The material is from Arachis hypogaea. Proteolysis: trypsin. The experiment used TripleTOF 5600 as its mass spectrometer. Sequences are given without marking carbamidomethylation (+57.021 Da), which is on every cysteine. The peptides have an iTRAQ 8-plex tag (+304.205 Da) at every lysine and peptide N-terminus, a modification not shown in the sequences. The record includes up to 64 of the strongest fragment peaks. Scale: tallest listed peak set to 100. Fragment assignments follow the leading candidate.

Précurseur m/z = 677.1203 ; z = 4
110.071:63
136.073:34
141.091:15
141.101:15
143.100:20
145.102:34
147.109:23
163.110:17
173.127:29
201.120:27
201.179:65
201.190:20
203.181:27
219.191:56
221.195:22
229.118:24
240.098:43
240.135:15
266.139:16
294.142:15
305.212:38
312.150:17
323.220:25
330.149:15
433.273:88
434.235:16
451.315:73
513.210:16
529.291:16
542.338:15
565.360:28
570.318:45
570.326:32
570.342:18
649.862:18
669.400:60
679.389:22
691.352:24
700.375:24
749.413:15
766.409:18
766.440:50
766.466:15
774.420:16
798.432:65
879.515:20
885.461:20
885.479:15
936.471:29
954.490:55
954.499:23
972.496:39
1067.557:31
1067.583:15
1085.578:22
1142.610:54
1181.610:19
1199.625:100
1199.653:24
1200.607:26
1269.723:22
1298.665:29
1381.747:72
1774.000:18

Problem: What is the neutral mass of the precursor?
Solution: 2704.452 Da, which is the difference m/z − 1.00728 multiplied by 4.

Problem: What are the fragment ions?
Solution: 110.071 -> imm. H; 173.127 -> internal SL-CO; 201.120 -> internal SL; 229.118 -> internal VE; 305.212 -> intact tag; 433.273 -> b1; 434.235 -> b5-H2O²⁺; 451.315 -> y1; 542.338 -> a2; 565.360 -> y2; 570.326 -> b2; 649.862 -> b10²⁺; 669.400 -> b3; 700.375 -> b11²⁺; 749.413 -> y4-NH3; 766.440 -> y4; 798.432 -> b4; 879.515 -> y5; 885.479 -> b5; 954.490 -> b6-H2O; 972.496 -> b6; 1067.583 -> b7-H2O; 1085.578 -> b7; 1142.610 -> b8; 1181.610 -> b9-H2O; 1199.625 -> b9; 1381.747 -> b11-H2O

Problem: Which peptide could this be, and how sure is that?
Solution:
#1 QHVESSLGGVTVEQAISNNK: 99%

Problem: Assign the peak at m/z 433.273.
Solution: The m/z 433.273 peak is b1, meaning the first residue (Q), charge 1+.